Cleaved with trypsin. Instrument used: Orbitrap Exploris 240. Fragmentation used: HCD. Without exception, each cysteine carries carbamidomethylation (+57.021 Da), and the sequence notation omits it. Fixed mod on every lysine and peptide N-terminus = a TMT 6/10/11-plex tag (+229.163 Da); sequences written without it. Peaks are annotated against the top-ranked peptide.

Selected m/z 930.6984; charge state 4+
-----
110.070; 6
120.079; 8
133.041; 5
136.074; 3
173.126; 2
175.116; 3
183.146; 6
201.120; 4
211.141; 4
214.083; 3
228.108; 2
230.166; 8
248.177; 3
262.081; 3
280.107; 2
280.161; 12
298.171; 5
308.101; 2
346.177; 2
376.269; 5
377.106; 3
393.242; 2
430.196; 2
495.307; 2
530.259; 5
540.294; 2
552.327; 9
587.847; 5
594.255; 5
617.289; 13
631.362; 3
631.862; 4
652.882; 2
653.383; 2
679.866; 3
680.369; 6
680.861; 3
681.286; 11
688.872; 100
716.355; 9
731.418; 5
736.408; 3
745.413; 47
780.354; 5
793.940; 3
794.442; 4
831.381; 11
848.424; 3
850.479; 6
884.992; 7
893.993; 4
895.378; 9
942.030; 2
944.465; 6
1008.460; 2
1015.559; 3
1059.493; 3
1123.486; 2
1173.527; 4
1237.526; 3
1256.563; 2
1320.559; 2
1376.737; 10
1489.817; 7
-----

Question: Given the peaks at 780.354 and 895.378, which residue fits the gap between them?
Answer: The peaks are 115.024 apart, matching aspartate (D) with residue mass 115.027.

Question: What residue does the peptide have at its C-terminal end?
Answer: Arginine, written R.

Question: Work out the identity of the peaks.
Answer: y1 +R = 175.116, y5 = 594.255, y6 +S = 681.286, y7 +V = 780.354, y8 +D = 895.378, y9 +I = 1008.460, y10 +D = 1123.486, y11 +N = 1237.526, b5^2 = 495.307, b6^2 +N = 552.327, b7^2 +A = 587.847, b8^2 +S = 631.362, b9 +D = 1376.737, b9^2 = 688.872, b10 +L = 1489.817, b10^2 = 745.413, b11^2 +P = 793.940, b12^2 +L = 850.479, b13^2 +S = 893.993, y5-CH4SO = 530.259, y6-CH4SO = 617.289, y7-CH4SO = 716.355, y8-CH4SO = 831.381, y9-CH4SO = 944.465, y10-CH4SO = 1059.493, y11-CH4SO = 1173.527, y12-CH4SO = 1320.559, b9-H2O^2 = 679.866, b10-H2O^2 = 736.408, b13-H2O^2 = 884.992, b14-NH3^2 = 942.030, internal LS-CO = 173.126, internal LP-CO = 183.146, internal LS = 201.120, internal LP = 211.141, internal M[Oxidation]N = 262.081, internal CF-CO = 280.107, internal PLS-H2O = 280.161, internal PLS = 298.171, internal CF = 308.101, internal M[Oxidation]ND = 377.106, internal PLSIE = 540.294, immonium F = 120.079, immonium C(cam) = 133.041, cleaved tag = 230.166, b8^2 isotope = 631.862, b9-H2O^2 isotope = 680.369, b11^2 isotope = 794.442

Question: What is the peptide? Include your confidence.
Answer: KLMSANASDLPLSIECFM[Oxidation]NDIDVSGTM[Oxidation]NR
ID confidence: firm, 99%

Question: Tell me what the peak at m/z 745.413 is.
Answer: What appears at m/z 745.413 is b10^2, namely the first 10 residues (KLMSANASDL), charge 2+.

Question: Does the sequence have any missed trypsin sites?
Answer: Number missed: 1, directly after K1.